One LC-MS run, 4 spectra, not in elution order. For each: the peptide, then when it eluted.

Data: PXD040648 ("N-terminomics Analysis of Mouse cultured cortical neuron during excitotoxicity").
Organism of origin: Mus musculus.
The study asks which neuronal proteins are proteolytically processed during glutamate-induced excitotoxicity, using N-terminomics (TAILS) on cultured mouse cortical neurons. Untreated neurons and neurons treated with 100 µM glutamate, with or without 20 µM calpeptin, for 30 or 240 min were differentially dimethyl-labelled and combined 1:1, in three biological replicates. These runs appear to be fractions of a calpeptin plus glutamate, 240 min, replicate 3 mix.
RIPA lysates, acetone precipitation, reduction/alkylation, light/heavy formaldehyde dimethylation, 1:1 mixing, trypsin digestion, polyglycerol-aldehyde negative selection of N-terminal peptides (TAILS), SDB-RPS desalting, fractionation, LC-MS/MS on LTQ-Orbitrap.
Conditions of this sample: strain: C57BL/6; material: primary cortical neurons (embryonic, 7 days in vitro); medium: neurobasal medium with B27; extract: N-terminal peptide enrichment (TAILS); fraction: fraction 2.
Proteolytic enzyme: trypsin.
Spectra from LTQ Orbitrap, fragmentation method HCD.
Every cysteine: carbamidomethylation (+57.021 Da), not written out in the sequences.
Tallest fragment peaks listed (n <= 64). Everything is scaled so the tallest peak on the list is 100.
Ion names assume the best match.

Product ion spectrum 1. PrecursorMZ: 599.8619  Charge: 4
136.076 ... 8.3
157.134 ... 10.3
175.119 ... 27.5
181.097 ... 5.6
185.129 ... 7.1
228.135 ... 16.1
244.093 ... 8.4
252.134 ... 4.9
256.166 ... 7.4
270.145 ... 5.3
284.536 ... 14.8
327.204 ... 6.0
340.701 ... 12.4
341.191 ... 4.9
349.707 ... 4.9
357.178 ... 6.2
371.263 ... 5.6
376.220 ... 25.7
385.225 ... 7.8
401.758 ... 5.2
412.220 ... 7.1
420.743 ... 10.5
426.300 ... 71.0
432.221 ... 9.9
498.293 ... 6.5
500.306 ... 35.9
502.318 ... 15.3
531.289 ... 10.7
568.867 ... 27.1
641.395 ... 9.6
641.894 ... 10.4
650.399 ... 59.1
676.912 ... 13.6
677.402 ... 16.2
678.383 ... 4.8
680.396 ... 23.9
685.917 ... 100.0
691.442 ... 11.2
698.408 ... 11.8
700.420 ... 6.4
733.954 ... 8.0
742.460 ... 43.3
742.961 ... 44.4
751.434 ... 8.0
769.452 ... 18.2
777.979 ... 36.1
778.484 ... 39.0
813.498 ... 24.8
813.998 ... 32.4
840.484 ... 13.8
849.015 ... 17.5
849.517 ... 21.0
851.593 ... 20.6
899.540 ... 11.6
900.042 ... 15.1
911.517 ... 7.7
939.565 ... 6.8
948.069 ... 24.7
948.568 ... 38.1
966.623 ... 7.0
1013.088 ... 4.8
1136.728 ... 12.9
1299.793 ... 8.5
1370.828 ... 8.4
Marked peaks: 175.119 -> y1 +R, 432.221 -> y4 +GAE, 531.289 -> y5 +V, 691.442 -> y6 +K(me2+4), 851.593 -> y7 +K(me2+4), 426.300 -> y7^2, 284.536 -> y7^3, 966.623 -> y8 +D, 1136.728 -> y10 +GL, 568.867 -> y10^2, 1299.793 -> y11 +Y, 650.399 -> y11^2, 1370.828 -> y12 +A, 685.917 -> y12^2, 742.460 -> y13^2 +I, 777.979 -> y14^2 +A, 813.498 -> y15^2 +A, 849.015 -> y16^2 +A, 899.540 -> y17^2 +T, 948.069 -> y18^2 +P, 502.318 -> b4, 700.420 -> b6 +PT, 641.395 -> y11-H2O^2, 676.912 -> y12-H2O^2, 677.402 -> y12-NH3^2, 157.134 -> AI-CO internal, 185.129 -> AI internal, 228.135 -> IN internal, 244.093 -> NE internal, 252.134 -> PTA-H2O internal, 256.166 -> AAI internal, 270.145 -> PTA internal, 327.204 -> AAAI internal, 357.178 -> INE internal, 412.220 -> PTAAA internal, 136.076 -> imm Y, 641.894 -> y11-H2O^2+i, 742.961 -> y13^2+i, 778.484 -> y14^2+i, 813.998 -> y15^2+i, 849.517 -> y16^2+i, 900.042 -> y17^2+i, 948.568 -> y18^2+i
Matches: {"(me2+4)-IINEPTAAAIAYGLDK(me2+4)K(me2+4)VGAER": "90%"}
Elution time: 81.3 minutes

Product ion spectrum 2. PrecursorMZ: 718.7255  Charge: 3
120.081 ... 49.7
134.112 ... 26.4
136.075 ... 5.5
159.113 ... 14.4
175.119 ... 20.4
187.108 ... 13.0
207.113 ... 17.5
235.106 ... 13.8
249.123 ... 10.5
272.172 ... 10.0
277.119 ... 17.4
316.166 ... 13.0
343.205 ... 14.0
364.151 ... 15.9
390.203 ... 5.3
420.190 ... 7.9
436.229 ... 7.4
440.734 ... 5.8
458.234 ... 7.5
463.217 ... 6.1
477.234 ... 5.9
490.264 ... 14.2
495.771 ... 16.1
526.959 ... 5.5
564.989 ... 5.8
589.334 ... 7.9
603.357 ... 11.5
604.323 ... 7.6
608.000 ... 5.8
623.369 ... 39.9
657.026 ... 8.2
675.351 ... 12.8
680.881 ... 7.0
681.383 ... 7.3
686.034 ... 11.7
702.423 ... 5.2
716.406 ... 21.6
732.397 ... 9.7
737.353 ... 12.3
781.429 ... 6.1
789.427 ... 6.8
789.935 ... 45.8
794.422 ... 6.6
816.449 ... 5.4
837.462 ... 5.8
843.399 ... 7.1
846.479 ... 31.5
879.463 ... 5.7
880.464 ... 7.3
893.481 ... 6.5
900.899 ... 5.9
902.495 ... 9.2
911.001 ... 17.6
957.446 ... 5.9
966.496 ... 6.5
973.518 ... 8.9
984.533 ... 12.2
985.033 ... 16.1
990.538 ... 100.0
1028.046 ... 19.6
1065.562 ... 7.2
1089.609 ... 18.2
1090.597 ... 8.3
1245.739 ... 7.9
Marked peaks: 175.119 -> y1 +R, 436.229 -> y3 +NF, 737.353 -> y6 +TAE, 893.481 -> y7 +K(me2), 990.538 -> y8 +P, 495.771 -> y8^2, 1089.609 -> y9 +V, 1245.739 -> y10 +K(me2), 623.369 -> y10^2, 680.881 -> y11^2 +D, 716.406 -> y12^2 +A, 789.935 -> y13^2 +F, 846.479 -> y14^2 +L, 911.001 -> y15^2 +E, 984.533 -> y16^2 +F, 1028.046 -> y17^2 +S, 187.108 -> b2 +VS, 463.217 -> b4 +FE, 794.422 -> b7 +LFA, 1065.562 -> b9 +DK(me2), 973.518 -> y8-NH3, 781.429 -> y13-NH3^2, 837.462 -> y14-H2O^2, 902.495 -> y15-NH3^2, 316.166 -> b3-H2O, 159.113 -> a2, 207.113 -> SF-CO internal, 235.106 -> SF internal, 249.123 -> FE-CO internal, 277.119 -> FE internal, 364.151 -> SFE internal, 390.203 -> FEL internal, 477.234 -> SFEL internal, 490.264 -> FADK(me2) internal, 120.081 -> imm F, 681.383 -> y11^2+i, 985.033 -> y16^2+i
Matches: {"VSFELFADK(me2)VPK(me2)TAENFR": "90%"}
Elution time: 85.5 minutes

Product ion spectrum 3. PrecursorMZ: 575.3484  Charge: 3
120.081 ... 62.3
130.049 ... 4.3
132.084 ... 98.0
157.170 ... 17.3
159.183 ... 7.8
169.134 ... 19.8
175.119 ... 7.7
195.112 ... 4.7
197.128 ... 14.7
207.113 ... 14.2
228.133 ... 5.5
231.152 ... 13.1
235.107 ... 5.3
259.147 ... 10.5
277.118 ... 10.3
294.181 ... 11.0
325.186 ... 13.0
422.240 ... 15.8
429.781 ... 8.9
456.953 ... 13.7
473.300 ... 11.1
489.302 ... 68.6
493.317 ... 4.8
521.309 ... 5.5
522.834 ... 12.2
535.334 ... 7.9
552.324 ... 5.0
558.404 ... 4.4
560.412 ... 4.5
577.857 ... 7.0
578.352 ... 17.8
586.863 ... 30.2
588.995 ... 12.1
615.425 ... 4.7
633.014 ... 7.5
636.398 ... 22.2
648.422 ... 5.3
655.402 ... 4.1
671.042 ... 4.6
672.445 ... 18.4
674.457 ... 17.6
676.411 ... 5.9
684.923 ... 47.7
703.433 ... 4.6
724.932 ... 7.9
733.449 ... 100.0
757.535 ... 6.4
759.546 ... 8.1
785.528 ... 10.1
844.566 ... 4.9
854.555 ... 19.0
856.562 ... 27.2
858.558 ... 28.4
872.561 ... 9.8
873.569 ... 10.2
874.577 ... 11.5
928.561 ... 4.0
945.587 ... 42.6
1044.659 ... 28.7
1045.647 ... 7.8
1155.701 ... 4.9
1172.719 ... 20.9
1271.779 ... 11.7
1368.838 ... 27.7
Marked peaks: 175.119 -> y1 +R, 535.334 -> y4 +K(me2)FG, 648.422 -> y5 +I, 858.558 -> y7 +PL, 429.781 -> y7^2, 945.587 -> y8 +S, 473.300 -> y8^2, 1044.659 -> y9 +V, 522.834 -> y9^2, 1172.719 -> y10 +Q, 586.863 -> y10^2, 1271.779 -> y11 +V, 636.398 -> y11^2, 1368.838 -> y12 +P, 684.923 -> y12^2, 456.953 -> y12^3, 733.449 -> y13^2 +P, 489.302 -> y13^3, 259.147 -> b2 +(me2)-MV, 552.324 -> b5 +PPV, 928.561 -> y8-NH3, 1155.701 -> y10-NH3, 577.857 -> y10-H2O^2, 578.352 -> y10-NH3^2, 676.411 -> y12-NH3^2, 724.932 -> y13-NH3^2, 132.084 -> a1, 231.152 -> a2, 169.134 -> VP-CO internal, 195.112 -> PP internal, 197.128 -> VP internal, 228.133 -> VQ internal, 294.181 -> VPP internal, 325.186 -> PVQ internal, 422.240 -> PPVQ internal, 521.309 -> PPVQV internal, 120.081 -> imm F
Matches: {"(me2)-MVPPVQVSPLIK(me2)FGR": "90%"}
Elution time: 96.9 minutes

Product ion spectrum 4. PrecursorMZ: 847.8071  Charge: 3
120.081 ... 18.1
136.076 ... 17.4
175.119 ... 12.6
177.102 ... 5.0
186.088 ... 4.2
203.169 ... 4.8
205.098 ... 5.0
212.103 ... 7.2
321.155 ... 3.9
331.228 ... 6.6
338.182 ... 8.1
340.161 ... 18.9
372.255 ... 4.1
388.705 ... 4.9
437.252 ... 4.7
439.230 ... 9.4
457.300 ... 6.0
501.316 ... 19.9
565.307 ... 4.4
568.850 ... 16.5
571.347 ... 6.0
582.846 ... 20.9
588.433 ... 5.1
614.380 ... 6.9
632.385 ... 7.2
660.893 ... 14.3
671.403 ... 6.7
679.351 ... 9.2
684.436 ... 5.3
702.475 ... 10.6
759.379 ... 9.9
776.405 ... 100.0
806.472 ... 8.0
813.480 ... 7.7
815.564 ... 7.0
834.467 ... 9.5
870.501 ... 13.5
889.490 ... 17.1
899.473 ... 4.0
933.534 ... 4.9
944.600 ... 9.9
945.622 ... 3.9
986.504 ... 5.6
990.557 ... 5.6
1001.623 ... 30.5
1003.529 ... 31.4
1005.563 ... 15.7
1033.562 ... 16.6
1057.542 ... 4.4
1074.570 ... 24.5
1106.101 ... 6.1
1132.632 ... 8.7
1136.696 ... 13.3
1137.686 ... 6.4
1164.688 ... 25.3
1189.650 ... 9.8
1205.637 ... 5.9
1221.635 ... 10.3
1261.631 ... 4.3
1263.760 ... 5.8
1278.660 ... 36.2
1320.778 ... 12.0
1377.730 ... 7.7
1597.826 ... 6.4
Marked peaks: 175.119 -> y1 +R, 338.182 -> y2 +Y, 437.252 -> y3 +V, 565.307 -> y4 +Q, 679.351 -> y5 +N, 776.405 -> y6 +P, 388.705 -> y6^2, 889.490 -> y7 +L, 1003.529 -> y8 +N, 1074.570 -> y9 +A, 1221.635 -> y10 +F, 1278.660 -> y11 +G, 1377.730 -> y12 +V, 1597.826 -> y14 +GY, 1106.101 -> y19^2, 1205.637 -> y21^2 +AQ, 203.169 -> b2 +(me2+4)-VA, 331.228 -> b3 +Q, 588.433 -> b5 +PK(me2+4), 702.475 -> b6 +N, 815.564 -> b7 +L, 944.600 -> b8 +E, 1001.623 -> b9 +G, 501.316 -> b9^2, 1164.688 -> b10 +Y, 582.846 -> b10^2, 1263.760 -> b11 +V, 632.385 -> b11^2, 1320.778 -> b12 +G, 660.893 -> b12^2, 321.155 -> y2-NH3, 759.379 -> y6-NH3, 986.504 -> y8-NH3, 1057.542 -> y9-NH3, 1261.631 -> y11-NH3, 1136.696 -> a10, 177.102 -> GF-CO internal, 186.088 -> AN internal, 205.098 -> GF internal, 212.103 -> PN internal, 340.161 -> PNQ internal, 372.255 -> PK(me2+4)N internal, 439.230 -> NLPN internal, 614.380 -> PK(me2+4)NLE internal, 671.403 -> PK(me2+4)NLEG internal, 120.081 -> imm F, 136.076 -> imm Y
Matches: {"(me2+4)-VAQPK(me2+4)NLEGYVGFANLPNQVYR": "90%"}
Elution time: 93.6 minutes